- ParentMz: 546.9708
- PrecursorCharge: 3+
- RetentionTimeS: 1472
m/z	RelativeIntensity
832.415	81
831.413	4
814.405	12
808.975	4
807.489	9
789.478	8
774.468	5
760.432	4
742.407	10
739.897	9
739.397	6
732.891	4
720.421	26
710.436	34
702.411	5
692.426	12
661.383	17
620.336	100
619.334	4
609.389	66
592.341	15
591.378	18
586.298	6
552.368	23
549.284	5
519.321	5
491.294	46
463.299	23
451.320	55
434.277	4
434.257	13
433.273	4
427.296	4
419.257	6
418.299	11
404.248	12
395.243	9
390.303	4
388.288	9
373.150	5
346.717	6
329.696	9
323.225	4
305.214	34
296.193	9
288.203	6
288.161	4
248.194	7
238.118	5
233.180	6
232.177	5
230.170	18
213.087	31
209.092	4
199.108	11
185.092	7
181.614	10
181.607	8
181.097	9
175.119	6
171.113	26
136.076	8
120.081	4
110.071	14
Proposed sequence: (tmtpro)-WEPDPTGTK(tmtpro) - 99%
Modifications: a TMTpro tag on the N-terminus and a TMTpro tag on K9 | Molecular formula: C62[13C]14H117N13[15N]4O22 | Calculated monoisotopic mass: 1637.8910 Da | Precursor error: -0.3 ppm | Intensity explained: 69% | Backbone bonds with an ion: 7 of 8 | Source protein: Amyloid beta precursor like protein 2 (APLP2, Q06481) | Protein positions: 70-78 | Measured neutral mass: 1637.891 Da | Stretches of unproven order: P3-D4
Peak annotations:
451.320  y1 +K(tmtpro)
552.368  y2 +T
609.389  y3 +G
710.436  y4 +T
807.489  y5 +P
404.248  y5²⁺
491.294  b1 +(tmtpro)-W
620.336  b2 +E
832.415  b4 +PD
591.378  y3-H2O
296.193  y3-H2O²⁺
692.426  y4-H2O
346.717  y4-H2O²⁺
789.478  y5-H2O
395.243  y5-H2O²⁺
814.405  b4-H2O
463.299  a1
592.341  a2
171.113  internal PT-CO
181.097  internal PT-H2O
185.092  internal PD-CO
199.108  internal PT
213.087  internal PD
305.214  whole tag

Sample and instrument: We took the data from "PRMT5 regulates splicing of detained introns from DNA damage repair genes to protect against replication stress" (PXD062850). The sample was taken from Homo sapiens. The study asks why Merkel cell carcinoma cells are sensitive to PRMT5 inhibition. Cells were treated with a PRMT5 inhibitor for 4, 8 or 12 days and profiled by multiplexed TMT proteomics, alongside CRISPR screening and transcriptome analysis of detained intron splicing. Sample details: material: Merkel cell carcinoma cells. The digestion used trypsin. Fragmentation was carried out by HCD, with Orbitrap Eclipse as the instrument.